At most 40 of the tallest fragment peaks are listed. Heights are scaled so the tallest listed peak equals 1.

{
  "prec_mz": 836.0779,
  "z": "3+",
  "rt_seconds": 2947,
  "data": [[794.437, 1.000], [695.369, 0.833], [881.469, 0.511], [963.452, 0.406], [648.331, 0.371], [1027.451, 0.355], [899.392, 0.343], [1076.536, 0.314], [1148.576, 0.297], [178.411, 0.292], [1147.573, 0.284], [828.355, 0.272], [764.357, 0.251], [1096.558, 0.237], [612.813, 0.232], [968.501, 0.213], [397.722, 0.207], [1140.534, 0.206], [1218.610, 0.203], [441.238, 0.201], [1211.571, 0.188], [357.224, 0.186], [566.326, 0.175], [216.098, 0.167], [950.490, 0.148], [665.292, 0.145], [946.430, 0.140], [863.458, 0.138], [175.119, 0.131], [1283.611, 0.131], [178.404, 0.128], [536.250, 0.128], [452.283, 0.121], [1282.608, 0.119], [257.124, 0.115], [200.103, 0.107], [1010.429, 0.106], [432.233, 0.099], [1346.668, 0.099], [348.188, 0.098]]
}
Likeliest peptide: (+304.21)-FNEVSSQQAAIQAYEDM(+15.99)VR (0.99)
Modifications: a TMTpro tag on the N-terminus and oxidation on M17 | Formula: C101[13C]7H169N27[15N]2O37S | Calculated mass: 2505.2130 Da | Precursor mass error: -0.5 ppm | Explained intensity: 82% | Bonds covered: 16 of 18 | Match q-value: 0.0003 | From protein: Ferroptosis suppressor protein 1 (AIFM2, Q9BRQ8) | Residues: 119-137 | Measured neutral mass: 2505.212 Da | Order not fixed by the main ion series: D16-V18
What each peak is:
m/z 175.12: y1
m/z 200.10: int QA
m/z 216.10: int SQ
m/z 257.12: int QQ
m/z 357.22: y3-CH4SO
m/z 452.28: b1
m/z 536.25: y4
m/z 566.33: b2
m/z 665.29: y5
m/z 695.37: b3
m/z 764.36: y6-CH4SO
m/z 794.44: b4
m/z 828.36: y6
m/z 863.46: b5-H2O
m/z 881.47: b5
m/z 899.39: y7
m/z 950.49: b6-H2O
m/z 963.45: y8-CH4SO
m/z 968.50: b6
m/z 1010.43: y8-NH3
m/z 1027.45: y8
m/z 1076.54: y9-CH4SO
m/z 1096.56: b7
m/z 1140.53: y9
m/z 1147.57: y10-CH4SO
m/z 1148.58: y10-CH4SO iso1
m/z 1211.57: y10
m/z 1218.61: y11-CH4SO
m/z 1282.61: y11
m/z 1283.61: y11 iso1
m/z 1346.67: y12-CH4SO

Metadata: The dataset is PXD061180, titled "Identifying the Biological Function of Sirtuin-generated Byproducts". The sample material stems from Homo sapiens. Recorded for this sample: strain: HCT116; material: cell lysate; extract: soluble fraction after 48-58 °C heat gradient; multiplexed treatments: water control, O-acetyl-ADP-ribose, ADP-ribose, nicotinamide, NAD, AMP (1 mM each). The sample was digested using trypsin. The measurements used Orbitrap Fusion Lumos as the mass spectrometer and HCD for fragmentation.